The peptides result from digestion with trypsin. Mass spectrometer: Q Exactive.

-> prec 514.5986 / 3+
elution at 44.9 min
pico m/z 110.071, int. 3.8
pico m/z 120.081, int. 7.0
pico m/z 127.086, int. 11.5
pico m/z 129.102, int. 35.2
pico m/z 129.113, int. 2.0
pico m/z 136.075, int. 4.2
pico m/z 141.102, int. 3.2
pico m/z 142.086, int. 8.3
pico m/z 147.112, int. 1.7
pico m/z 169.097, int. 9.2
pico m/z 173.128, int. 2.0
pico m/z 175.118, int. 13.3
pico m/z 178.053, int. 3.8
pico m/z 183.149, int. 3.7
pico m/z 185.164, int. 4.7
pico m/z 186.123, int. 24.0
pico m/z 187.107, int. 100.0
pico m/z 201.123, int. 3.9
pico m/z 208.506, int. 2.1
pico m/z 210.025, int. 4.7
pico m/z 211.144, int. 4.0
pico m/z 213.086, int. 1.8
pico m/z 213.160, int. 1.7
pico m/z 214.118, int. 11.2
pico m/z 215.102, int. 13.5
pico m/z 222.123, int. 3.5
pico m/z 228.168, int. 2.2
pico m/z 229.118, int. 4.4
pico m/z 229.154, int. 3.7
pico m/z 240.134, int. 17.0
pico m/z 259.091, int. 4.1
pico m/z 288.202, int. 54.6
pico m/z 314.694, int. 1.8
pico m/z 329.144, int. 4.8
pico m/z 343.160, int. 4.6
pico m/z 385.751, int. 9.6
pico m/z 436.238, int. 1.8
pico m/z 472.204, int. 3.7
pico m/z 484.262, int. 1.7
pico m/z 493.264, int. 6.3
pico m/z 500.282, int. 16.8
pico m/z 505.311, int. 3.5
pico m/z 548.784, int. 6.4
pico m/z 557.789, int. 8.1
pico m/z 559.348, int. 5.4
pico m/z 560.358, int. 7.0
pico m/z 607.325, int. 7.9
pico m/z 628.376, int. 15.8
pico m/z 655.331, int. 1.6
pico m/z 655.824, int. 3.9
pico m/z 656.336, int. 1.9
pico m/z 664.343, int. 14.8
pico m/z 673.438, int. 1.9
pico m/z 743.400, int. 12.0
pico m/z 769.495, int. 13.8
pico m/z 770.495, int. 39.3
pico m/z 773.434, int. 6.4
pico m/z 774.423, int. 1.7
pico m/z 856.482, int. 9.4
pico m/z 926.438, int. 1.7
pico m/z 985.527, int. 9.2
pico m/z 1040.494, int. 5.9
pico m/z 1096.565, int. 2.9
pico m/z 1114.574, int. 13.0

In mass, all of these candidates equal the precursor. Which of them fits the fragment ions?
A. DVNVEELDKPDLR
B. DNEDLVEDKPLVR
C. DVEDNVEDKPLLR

DVNVEELDKPDLR, choice A. Per candidate, the matched b and y ions number 15 for A, 2 for B and 4 for C.

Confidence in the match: 99%
Ion assignments:
129.11	imm(R)
175.12	y1
186.12	int. VN-CO
187.11	a2
201.12	int. VE-CO
213.09	int. PD
214.12	int. VN
215.10	b2
229.12	int. VE
259.09	int. EE
288.20	y2
314.69	y5 2+
329.14	b3
343.16	int. NVE
472.20	int. NVEE
484.26	y8-H2O 2+
493.26	y8 2+
500.28	y4
548.78	y9-H2O 2+
557.79	y9 2+
607.33	y10 2+
628.38	y5
664.34	y11 2+
743.40	y6
856.48	y7
985.53	y8
1096.57	y9-H2O
1114.57	y9